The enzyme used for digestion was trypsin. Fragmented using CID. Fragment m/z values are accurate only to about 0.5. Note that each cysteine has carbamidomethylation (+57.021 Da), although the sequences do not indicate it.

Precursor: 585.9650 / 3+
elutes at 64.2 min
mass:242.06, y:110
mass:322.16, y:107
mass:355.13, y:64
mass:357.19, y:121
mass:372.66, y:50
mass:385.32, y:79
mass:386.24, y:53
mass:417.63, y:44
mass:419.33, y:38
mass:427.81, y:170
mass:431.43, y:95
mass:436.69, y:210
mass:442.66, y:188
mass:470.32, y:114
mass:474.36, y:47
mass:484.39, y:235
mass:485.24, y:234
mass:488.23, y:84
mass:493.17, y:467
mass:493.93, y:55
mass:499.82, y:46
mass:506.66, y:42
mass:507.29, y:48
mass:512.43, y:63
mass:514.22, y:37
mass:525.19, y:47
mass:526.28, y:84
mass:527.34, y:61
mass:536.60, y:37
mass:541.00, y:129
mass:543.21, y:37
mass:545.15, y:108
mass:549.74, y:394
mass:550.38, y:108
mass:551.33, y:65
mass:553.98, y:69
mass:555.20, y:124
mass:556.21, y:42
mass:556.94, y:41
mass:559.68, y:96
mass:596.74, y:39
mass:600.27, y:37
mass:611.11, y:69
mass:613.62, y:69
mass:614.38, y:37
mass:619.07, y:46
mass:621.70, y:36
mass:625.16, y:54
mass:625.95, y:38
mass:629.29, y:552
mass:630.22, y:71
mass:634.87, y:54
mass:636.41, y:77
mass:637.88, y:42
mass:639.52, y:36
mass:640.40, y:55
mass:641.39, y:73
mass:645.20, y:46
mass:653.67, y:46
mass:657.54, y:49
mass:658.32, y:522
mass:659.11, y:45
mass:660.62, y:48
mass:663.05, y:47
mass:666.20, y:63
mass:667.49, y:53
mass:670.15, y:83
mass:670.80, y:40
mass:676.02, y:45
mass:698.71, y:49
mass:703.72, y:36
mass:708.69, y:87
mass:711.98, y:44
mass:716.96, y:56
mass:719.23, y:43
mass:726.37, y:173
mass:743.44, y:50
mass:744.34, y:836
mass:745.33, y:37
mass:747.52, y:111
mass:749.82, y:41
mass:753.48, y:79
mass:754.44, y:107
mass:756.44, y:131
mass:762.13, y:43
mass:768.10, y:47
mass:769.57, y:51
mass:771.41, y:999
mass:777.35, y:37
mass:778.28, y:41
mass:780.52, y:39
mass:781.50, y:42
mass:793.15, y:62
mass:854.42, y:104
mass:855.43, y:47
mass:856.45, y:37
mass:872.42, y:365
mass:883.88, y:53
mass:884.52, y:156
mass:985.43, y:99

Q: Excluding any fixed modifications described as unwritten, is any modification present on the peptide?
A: Negative.

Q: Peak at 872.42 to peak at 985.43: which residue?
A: The gap is 113.01, which matches leucine or isoleucine (L/I), residue mass 113.08.

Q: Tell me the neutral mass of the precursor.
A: 1754.873 Da; that is (m/z − 1.00728) times 3.

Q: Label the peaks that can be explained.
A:
- y2, 322.16
- y7-H2O++, 427.81
- y7++, 436.69
- b8++, 442.66
- y8-H2O++, 484.39
- y3, 485.24
- b4, 488.23
- y8++, 493.17
- y9-H2O++, 541.00
- b5, 545.15
- y9++, 549.74
- y4-NH3 or b10-H2O++, 555.20
- y5, 629.29
- y5 isotope, 630.22
- y11++, 634.87
- b6, 658.32
- y6-H2O, 726.37
- y6, 744.34
- y6 isotope, 745.33
- y13-H2O++, 747.52
- y13++, 756.44
- b7, 771.41
- y7-H2O, 854.42
- y7-H2O isotope, 855.43
- y7, 872.42
- b8, 884.52
- y8, 985.43

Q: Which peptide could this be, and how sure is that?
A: MIDQGLILQDGSYFR, probability 99%

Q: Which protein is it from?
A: Voltage-dependent R-type calcium channel subunit alpha-1E (Cacna1e, Q61290, Mus musculus), residues 1208 to 1222; number of other genes with the same peptide: 1.

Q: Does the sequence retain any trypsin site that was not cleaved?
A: No, none.